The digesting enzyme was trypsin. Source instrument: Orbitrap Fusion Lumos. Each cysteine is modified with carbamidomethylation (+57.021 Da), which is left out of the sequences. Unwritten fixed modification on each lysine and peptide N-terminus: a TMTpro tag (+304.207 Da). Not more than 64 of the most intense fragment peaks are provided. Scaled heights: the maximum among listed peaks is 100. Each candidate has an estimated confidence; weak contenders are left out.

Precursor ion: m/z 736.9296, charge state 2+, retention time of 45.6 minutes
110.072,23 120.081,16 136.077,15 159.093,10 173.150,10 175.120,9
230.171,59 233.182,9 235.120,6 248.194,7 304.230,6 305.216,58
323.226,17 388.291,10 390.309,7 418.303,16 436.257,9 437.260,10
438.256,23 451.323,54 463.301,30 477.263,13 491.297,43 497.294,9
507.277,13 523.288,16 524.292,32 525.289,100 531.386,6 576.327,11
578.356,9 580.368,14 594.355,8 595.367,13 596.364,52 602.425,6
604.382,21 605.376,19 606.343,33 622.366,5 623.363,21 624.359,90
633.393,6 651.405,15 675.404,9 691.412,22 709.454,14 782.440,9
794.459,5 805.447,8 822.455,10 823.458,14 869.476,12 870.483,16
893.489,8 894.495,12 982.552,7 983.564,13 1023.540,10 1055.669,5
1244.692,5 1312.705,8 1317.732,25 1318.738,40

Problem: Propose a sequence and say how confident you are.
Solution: WLSMAEK
Confidence in the match: confident
Close rivals: none

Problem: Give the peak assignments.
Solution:
451.323: y1
580.368: y2
651.405: y3
782.440: y4
869.476: y5
982.552: y6
491.297: b1
604.382: b2
691.412: b3
822.455: b4
893.489: b5
633.393: y3-H2O
463.301: a1
794.459: a4
159.093: imm W
305.216: tag ion

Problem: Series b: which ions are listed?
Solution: b1, b2, b3, b4 and b5.